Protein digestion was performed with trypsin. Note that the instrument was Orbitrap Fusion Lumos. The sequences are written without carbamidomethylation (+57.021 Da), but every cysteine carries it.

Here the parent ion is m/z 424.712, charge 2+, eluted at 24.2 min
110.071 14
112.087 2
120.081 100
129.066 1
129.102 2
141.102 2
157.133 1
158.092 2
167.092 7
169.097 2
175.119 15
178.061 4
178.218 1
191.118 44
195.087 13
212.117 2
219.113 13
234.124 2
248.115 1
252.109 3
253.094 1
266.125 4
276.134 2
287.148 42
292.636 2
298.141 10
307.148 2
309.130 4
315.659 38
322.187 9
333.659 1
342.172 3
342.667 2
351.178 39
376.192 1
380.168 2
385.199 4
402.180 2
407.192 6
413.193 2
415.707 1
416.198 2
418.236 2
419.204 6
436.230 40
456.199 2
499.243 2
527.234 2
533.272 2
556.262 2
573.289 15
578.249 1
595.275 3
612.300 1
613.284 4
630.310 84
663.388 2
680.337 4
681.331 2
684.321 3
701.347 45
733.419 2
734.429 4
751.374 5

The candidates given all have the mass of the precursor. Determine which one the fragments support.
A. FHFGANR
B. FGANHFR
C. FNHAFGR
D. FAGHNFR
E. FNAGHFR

The peptide is FAGHNFR (D). Count the b and y ions that match: 3 for A, 8 for B, 3 for C, 13 for D and 5 for E.

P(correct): 0.99
Fragment matches:
110.071 → immonium H
112.087 → immonium R-NH3
120.081 → immonium F
129.066 → internal AG
158.092 → y1-NH3
167.092 → internal GH-CO
175.119 → y1
191.118 → a2
195.087 → internal GH
219.113 → b2
252.109 → internal HN
266.125 → internal AGH
276.134 → b3
287.148 → y4 2+
307.148 → y5-NH3 2+
309.130 → internal GHN
315.659 → y5 2+
322.187 → y2
342.667 → y6-NH3 2+
351.178 → y6 2+
380.168 → internal AGHN
385.199 → a4
413.193 → b4
415.707 → precursor-H2O 2+
416.198 → precursor-NH3 2+
419.204 → y3-NH3
436.230 → y3
456.199 → internal GHNF
499.243 → a5
527.234 → b5
556.262 → y4-NH3
573.289 → y4
613.284 → y5-NH3
630.310 → y5
684.321 → y6-NH3
701.347 → y6